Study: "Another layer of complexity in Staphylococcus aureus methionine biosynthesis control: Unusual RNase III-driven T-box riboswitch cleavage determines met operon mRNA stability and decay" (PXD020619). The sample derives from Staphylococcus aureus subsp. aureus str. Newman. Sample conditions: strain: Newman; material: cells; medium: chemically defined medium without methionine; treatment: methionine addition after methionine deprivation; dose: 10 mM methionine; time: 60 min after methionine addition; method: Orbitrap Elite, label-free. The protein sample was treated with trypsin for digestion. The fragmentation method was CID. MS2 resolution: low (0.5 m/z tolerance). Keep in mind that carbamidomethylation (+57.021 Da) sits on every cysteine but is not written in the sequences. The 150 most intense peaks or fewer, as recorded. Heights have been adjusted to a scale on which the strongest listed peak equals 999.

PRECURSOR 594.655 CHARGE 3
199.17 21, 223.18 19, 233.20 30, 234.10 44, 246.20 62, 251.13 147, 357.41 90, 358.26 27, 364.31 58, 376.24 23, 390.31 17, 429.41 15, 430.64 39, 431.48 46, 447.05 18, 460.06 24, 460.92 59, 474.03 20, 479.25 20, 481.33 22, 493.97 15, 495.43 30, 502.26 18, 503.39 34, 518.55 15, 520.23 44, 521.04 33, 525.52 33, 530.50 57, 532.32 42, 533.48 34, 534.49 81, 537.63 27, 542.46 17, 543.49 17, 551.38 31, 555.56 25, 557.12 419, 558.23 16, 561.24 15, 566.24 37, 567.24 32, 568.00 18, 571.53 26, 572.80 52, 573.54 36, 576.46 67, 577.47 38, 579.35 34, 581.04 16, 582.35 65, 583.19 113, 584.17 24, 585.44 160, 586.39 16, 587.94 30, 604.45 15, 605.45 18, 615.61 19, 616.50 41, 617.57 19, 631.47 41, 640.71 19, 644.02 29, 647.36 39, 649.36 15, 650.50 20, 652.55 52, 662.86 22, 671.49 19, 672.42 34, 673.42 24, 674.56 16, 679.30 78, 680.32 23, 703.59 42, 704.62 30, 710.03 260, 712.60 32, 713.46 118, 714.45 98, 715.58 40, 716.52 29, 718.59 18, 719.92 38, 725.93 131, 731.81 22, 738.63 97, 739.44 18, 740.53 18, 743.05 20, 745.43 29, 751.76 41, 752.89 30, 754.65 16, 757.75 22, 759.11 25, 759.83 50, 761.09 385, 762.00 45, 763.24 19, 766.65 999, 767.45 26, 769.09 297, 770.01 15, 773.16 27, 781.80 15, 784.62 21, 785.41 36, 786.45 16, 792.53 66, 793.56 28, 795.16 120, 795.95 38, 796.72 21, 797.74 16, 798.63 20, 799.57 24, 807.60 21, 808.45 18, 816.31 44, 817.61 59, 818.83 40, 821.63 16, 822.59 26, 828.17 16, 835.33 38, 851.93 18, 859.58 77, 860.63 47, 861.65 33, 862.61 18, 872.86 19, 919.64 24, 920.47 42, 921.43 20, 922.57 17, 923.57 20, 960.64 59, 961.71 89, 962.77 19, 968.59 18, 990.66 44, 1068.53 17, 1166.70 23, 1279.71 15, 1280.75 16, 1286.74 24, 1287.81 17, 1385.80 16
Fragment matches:
246.20 y(2) +VK
503.39 y(4) +KE
616.50 y(5) +L
745.43 y(6) +E
859.58 y(7) +N
990.66 y(8) +M
587.94 y(10)(2+) +AL
652.55 y(11)(2+) +E
710.03 y(12)(2+) +D
766.65 y(13)(2+) +I
557.12 y(14)(3+) +H
251.13 b(2) +LH
364.31 b(3) +I
679.30 b(6) +DEA
792.53 b(7) +L
1166.70 b(10) +MNE
769.09 b(13)(2+) +LKE
357.41 y(3)-H2O
233.20 b(2)-H2O
617.57 y(5) 13C
680.32 b(6) 13C
793.56 b(7) 13C
860.63 y(7) 13C
Candidates, best first: {"LHIDEALMNELKEVK": "99%"}
Modifications: none | Chemical formula: C78H132N20O25S | Bond coverage: 12 of 14 | Taxon: Staphylococcus aureus